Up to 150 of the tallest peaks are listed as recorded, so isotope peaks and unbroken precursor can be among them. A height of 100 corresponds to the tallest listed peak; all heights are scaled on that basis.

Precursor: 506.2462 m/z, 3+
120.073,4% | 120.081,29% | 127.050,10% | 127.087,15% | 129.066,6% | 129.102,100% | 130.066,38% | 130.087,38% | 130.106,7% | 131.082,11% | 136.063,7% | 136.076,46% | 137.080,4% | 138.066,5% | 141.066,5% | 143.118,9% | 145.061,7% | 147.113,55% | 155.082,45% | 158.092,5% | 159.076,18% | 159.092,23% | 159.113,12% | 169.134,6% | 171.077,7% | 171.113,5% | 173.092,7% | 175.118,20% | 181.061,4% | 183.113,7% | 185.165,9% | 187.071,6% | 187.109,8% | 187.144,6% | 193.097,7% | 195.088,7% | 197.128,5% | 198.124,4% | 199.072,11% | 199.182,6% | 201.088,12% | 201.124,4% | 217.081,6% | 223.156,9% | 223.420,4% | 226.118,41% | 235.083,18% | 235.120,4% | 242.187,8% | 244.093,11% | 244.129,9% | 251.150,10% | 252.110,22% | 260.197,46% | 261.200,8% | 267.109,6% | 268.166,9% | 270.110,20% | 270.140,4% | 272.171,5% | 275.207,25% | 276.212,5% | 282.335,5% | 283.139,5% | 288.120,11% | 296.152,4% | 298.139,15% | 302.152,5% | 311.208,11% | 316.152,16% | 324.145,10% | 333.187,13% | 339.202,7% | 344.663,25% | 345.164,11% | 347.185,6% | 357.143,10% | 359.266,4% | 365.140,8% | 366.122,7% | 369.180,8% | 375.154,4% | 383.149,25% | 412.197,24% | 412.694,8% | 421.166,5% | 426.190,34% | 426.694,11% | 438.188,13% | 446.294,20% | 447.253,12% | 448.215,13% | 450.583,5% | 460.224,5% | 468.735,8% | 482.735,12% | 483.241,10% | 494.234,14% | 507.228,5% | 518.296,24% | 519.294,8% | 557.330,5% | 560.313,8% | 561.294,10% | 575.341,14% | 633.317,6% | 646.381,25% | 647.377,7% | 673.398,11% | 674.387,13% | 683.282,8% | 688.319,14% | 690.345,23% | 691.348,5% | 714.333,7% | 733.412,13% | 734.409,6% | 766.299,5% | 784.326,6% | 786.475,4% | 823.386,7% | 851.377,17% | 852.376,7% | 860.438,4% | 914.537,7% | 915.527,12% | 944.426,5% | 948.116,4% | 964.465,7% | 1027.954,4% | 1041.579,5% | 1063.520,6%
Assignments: 147.113 y1 | 260.197 y2 | 359.266 y3 | 446.294 y4 | 575.341 y5 | 646.381 y6 | 733.412 y7 | 383.149 b3 | 683.282 b5 | 784.326 b6 | 129.102 y1-H2O | 130.087 y1-NH3 | 242.187 y2-H2O | 557.330 y5-H2O | 365.140 b3-H2O | 366.122 b3-NH3 | 766.299 b6-H2O | 270.110 internal-SAE-H2O | 288.120 internal-SAE | 298.139 internal-ESV-H2O | 316.152 internal-ESV | 375.154 internal-SAES | 438.188 internal-NHW | 159.092 imm W | 130.106 y1-H2O iso1 | 261.200 y2 iso1 | 734.409 y7 iso1
Best candidate: MNHWNTSAESVLK, high
Molecular formula: C65H101N19O21S | Precursor mass error: +1.8 ppm | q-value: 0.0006 | Protein: 2-dehydro-3-deoxy-phosphogluconate aldolase (eda, B4EYS5) | Residues: 1-13 | Taxon: Proteus mirabilis | Observed mass: 1515.717 Da | Residues whose order the peaks leave open: M1-H3, W4-N5

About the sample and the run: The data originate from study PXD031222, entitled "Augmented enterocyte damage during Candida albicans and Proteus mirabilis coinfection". The study's record names Candida albicans and Proteus mirabilis HI4320. Recorded for this sample: strain: HI4320; medium: KBM cell culture medium; treatment: none (unconditioned medium); time: 5 h. Proteins were proteolysed with trypsin. Mass spectrometer: Q Exactive HF.